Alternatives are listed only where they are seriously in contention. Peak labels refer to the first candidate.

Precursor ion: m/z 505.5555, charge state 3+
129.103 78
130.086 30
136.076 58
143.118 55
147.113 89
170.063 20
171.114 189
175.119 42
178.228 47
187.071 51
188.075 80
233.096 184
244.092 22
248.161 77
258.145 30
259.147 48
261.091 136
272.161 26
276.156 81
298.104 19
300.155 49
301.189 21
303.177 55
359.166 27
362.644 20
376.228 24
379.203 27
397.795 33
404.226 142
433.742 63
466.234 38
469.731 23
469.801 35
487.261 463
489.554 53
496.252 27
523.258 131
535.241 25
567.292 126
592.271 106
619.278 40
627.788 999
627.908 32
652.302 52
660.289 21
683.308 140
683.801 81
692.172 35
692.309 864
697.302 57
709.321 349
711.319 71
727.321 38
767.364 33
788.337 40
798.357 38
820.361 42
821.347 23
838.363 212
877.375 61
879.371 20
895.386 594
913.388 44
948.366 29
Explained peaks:
175.12  y1 +R
303.18  y3 +GA
404.23  y4 +T
567.29  y5 +Y
727.32  y6 +C(cam)
798.36  y7 +A
913.39  y8 +D
535.24  y9^2 +R
592.27  y10^2 +N
627.79  y11^2 +A
692.31  y12^2 +E
261.09  b2 +ME
788.34  b7
948.37  b8 +C(cam)
895.39  y8-H2O
619.28  y11-NH3^2
683.31  y12-H2O^2
683.80  y12-NH3^2
233.10  a2
187.07  int(DA)
136.08  immonium Y
Top candidate: MEANRDAC(cam)YTGAR (confidence 99%)
Modifications: carbamidomethylation on C8
Molecular formula: C59H95N21O22S2
Error: +3.0 ppm
Explained intensity: 57%
Backbone bonds with an ion: 11 of 12
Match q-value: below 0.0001
Residues whose order the peaks leave open: G11-A12
Probable co-eluting peptide: LGEGEGSMTK [z=2] - y1 147.11, b2 171.11, y2 248.16, b3 300.16, y3 379.20, y4 466.23, y5 523.26, y6 652.30, y7 709.32, y8 838.36

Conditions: Proteins were proteolysed with trypsin. Peptides were fragmented with HCD and the spectra were recorded on Orbitrap Fusion Lumos.